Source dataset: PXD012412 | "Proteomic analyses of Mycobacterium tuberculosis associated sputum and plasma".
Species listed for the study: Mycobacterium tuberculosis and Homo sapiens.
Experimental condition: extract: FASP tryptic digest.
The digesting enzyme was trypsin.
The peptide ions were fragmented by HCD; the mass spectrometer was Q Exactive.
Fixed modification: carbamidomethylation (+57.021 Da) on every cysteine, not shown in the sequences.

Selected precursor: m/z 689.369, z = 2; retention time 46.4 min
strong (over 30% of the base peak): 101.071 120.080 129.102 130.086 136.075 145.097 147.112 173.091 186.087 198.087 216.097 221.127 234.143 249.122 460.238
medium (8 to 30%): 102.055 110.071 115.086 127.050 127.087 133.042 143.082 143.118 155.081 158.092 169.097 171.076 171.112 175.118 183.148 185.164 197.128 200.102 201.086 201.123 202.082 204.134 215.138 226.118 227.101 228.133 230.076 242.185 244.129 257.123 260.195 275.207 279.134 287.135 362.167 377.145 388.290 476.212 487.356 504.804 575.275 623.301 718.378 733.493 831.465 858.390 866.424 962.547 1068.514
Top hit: (carb)-TAAENDFVVLKK 0.65 / anything else 0.35
Measured neutral mass: 1376.723 Da
Fragment annotation: 102.055 is imm(E), 120.080 is imm(F), 129.102 is y1-H2O, 130.086 is y1-NH3, 147.112 is y1, 198.087 is b2-H2O, 216.097 is b2, 275.207 is y2, 287.135 is b3, 362.167 is internal-DFV, 377.145 is internal-NDF, 388.290 is y3, 476.212 is internal-NDFV, 487.356 is y4, 733.493 is y6